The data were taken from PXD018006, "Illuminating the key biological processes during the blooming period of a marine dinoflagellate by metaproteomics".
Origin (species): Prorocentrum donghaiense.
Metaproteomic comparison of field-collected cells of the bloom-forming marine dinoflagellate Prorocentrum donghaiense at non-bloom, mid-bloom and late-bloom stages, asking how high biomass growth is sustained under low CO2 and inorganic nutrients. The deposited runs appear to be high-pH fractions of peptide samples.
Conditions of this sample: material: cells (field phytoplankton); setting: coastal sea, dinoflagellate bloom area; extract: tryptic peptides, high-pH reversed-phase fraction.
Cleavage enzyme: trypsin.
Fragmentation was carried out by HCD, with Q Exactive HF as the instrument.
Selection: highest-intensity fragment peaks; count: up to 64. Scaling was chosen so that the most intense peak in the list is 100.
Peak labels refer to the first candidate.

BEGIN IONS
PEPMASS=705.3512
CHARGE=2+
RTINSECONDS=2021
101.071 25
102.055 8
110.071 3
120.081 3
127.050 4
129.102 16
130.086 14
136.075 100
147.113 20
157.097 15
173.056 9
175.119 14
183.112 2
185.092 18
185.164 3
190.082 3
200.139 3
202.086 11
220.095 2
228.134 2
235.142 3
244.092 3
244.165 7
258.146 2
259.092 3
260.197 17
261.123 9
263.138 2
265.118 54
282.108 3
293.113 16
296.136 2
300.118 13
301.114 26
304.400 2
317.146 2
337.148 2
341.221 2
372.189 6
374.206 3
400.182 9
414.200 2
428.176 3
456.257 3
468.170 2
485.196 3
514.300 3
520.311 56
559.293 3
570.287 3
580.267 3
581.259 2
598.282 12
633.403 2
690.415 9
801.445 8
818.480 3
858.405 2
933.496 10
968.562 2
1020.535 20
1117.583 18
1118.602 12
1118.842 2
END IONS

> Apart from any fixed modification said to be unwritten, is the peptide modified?
Modifications to report: none.

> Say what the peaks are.
101.071 immonium Q, 102.055 immonium E, 129.102 y1-H2O, 130.086 y1-NH3, 136.075 immonium Y, 147.113 y1, 157.097 internal PS-CO, 185.092 internal PS, 244.092 internal DQ, 260.197 y2, 261.123 internal PY, 265.118 a2, 282.108 internal PSD-H2O, 293.113 b2, 300.118 internal PSD, 301.114 internal DQG, 374.206 internal LPY, 414.200 internal DQGL, 428.176 internal PSDQ, 485.196 internal PSDQG, 520.311 y4, 559.293 y10(2+), 598.282 internal PSDQGL, 633.403 y5, 690.415 y6, 801.445 y7-NH3, 818.480 y7, 933.496 y8, 1020.535 y9, 1117.583 y10

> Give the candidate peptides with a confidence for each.
  YEPSDQGLPYLK - 0.99